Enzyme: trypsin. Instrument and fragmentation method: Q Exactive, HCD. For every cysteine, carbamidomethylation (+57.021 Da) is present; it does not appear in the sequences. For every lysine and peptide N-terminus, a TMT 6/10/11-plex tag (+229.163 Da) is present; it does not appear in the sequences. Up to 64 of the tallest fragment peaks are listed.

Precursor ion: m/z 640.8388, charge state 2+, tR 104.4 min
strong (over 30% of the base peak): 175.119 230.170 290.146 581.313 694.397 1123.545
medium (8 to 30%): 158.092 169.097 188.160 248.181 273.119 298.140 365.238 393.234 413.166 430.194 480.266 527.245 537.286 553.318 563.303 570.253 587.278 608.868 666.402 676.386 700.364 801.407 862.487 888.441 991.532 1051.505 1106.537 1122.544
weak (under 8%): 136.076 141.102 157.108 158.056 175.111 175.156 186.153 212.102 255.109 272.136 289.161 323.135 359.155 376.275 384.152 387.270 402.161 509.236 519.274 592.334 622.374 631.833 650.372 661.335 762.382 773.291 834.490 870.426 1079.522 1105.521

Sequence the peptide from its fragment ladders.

The precursor has m/z 640.8388 and charge 2+, which gives a neutral mass of 1279.663 Da.

The y ions, taken from the C-terminus, build up from water plus a proton (19.018):
y1 175.119: +156.101 = R
y2 290.146: +115.027 = D
y? 587.278: +297.132 = a stretch that the mass alone does not identify
y? 700.364: +113.086 = L/I
y? 801.407: +101.043 = T
y? 888.441: +87.034 = S
Subtract the last y ion from the whole peptide (MH+): 392.23 = Y with the terminal +229.16

In the b series, reading runs from the N-terminus and begins at a proton (1.007):
b1 393.234: +392.227 = Y with the terminal +229.16
b2 480.266: +87.032 = S
b3 581.313: +101.047 = T
b4 694.397: +113.084 = L/I
b6 862.487: +168.090 = possibly A + P
b7 991.532: +129.045 = E
The whole peptide (MH+ - H2O) lies 271.13 above the last b ion, matching possibly D + R

Result: YSTL<168.090>EDR, incomplete where a mass is shown. Leu and Ile weigh the same, so both are written L.

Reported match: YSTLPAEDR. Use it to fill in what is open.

PA weighs 168.090, for the gap of 168.090.
The whole peptide comes to 1279.661 Da, against 1279.663 measured.

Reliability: 99%
Annotated peaks: 136.076 [immonium Y], 141.102 [int(PA-CO)], 157.108 [y1-H2O], 158.092 [y1-NH3], 169.097 [int(PA)], 175.119 [y1], 230.170 [cleaved tag], 272.136 [y2-H2O], 273.119 [y2-NH3], 290.146 [y2], 298.140 [int(PAE)], 365.238 [a1], 393.234 [b1], 402.161 [y3-NH3], 413.166 [int(PAED)], 480.266 [b2], 553.318 [a3], 563.303 [b3-H2O], 570.253 [y5-NH3], 581.313 [b3], 587.278 [y5], 631.833 [precursor-H2O++], 666.402 [a4], 676.386 [b4-H2O], 694.397 [b4], 700.364 [y6], 801.407 [y7], 834.490 [a6], 862.487 [b6], 870.426 [y8-H2O], 888.441 [y8], 991.532 [b7]